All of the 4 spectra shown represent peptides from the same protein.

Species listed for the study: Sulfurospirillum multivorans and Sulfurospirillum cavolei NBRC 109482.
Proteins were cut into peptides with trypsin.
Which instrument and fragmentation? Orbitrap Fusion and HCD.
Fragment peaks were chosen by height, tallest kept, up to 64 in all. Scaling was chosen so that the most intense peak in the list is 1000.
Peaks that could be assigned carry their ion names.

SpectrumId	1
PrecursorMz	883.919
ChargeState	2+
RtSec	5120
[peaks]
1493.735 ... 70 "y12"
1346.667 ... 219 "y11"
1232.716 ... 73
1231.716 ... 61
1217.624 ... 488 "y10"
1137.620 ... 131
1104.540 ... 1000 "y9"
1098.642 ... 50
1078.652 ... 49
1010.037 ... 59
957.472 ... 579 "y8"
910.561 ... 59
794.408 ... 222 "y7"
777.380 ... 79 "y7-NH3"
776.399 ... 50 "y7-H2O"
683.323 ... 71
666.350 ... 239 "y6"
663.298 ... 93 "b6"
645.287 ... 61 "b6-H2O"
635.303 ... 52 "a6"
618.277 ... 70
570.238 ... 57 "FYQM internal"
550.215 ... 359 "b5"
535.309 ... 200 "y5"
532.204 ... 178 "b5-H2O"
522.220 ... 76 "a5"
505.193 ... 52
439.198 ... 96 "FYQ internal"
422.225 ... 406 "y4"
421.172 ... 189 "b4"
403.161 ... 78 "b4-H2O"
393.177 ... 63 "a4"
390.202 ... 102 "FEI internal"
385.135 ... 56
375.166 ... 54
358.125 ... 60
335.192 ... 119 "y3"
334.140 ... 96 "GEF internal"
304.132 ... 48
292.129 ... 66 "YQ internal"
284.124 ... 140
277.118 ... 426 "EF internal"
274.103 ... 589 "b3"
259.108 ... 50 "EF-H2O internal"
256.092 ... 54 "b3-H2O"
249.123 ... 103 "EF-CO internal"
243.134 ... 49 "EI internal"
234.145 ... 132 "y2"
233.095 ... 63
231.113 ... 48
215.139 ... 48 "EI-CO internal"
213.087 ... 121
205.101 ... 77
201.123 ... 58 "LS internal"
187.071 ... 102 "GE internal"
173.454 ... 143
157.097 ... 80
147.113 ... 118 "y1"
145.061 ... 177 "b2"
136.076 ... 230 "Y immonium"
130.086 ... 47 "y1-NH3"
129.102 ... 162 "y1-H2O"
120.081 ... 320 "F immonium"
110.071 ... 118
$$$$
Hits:
1. SGEFEIFYQMLSTSK, 99%

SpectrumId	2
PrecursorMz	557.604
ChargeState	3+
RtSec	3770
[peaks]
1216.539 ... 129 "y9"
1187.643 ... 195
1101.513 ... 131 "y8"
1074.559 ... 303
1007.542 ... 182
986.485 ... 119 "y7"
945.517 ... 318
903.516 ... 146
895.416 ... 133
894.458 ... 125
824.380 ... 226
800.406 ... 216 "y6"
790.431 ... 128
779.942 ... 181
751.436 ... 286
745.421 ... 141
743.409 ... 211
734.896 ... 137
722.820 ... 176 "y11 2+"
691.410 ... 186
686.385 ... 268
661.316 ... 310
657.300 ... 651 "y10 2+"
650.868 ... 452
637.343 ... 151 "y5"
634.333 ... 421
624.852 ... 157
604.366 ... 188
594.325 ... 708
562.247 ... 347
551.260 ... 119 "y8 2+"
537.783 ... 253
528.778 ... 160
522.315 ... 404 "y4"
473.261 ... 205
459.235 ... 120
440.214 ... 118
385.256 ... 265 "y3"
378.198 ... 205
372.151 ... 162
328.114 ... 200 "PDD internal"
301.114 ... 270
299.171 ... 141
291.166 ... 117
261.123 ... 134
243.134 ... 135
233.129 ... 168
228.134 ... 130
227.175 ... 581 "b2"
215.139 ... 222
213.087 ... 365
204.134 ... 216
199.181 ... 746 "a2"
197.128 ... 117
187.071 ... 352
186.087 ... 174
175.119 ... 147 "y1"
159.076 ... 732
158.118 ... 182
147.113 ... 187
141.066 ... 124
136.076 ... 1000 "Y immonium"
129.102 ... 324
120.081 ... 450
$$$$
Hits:
1. ILMPDDWYDHPLR, 99%
Another precursor seems to contribute: DANALLEGHFLLSSGK, 3+, precursor 557.96. Ions: y1 147.113, b2 187.071, y2 204.134, y3 291.166, b3 301.114, b4 372.151, y4 378.198, y6 604.366, y7 751.436, y9 945.517, y10 1074.559, y11 1187.643

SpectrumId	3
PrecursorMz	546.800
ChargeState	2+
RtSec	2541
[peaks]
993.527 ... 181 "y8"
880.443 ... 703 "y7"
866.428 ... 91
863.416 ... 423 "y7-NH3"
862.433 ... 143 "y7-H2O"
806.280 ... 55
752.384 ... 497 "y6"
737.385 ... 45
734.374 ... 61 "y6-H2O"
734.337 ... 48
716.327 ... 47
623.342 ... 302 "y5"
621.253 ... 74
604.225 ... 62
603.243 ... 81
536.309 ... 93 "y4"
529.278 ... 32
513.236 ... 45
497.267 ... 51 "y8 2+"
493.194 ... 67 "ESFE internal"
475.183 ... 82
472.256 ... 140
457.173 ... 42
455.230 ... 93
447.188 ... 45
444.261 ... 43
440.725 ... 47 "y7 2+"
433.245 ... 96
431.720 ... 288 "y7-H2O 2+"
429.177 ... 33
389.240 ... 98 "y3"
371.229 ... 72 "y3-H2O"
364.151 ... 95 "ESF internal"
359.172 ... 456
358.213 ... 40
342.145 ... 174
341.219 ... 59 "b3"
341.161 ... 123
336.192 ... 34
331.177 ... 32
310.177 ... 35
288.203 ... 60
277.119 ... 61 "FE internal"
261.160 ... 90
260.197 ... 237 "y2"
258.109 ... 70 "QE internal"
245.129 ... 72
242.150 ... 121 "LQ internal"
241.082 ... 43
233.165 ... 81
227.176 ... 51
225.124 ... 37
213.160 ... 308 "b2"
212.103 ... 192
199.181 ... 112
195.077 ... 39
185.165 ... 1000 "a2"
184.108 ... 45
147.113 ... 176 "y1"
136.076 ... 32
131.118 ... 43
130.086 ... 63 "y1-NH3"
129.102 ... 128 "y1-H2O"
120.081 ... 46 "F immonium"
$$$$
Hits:
1. VLQESFEIK, 99%

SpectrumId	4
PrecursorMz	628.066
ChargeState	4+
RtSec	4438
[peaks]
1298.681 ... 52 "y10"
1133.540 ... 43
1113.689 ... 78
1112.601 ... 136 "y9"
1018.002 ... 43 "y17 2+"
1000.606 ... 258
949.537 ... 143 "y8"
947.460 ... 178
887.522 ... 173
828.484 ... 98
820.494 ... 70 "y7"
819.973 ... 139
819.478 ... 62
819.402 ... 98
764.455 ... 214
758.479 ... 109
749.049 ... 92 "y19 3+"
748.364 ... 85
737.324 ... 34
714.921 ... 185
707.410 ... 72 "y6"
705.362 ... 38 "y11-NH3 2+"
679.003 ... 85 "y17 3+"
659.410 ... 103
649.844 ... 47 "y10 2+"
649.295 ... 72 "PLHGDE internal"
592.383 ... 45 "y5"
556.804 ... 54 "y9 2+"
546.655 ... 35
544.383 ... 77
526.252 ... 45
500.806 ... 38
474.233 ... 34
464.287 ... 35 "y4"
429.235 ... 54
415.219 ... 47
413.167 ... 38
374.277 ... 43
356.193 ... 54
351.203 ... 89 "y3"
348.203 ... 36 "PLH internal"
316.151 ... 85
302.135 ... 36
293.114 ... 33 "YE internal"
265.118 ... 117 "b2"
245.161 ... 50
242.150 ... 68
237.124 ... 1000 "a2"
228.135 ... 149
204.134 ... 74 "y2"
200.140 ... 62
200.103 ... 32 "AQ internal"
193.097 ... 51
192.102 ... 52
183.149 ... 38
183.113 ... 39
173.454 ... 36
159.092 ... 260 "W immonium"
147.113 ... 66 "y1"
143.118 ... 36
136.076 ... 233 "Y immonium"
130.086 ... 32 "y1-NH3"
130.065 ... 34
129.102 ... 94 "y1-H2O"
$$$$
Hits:
1. TYPLHGDEVAQWYEIDKIFGK, 99%
Another precursor seems to contribute: GGLQVSDLILEVDGIKVK, 3+, precursor 628.37. Ions: b3 228.135, b4 356.193, y3 374.277, y5 544.383, y6 659.410, y7 758.479, y8 887.522, y9 1000.606, y10 1113.689

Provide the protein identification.
NADH-quinone oxidoreductase subunit C (nuoC, A0AA86AJM8, Sulfurospirillum multivorans).

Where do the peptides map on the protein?
VLQESFEIK (43-51), SGEFEIFYQMLSTSK (97-111), ILMPDDWYDHPLR (161-173), TYPLHGDEVAQWYEIDKIFGK (175-195).

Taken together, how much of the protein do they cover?
58 out of 265 residues (22%).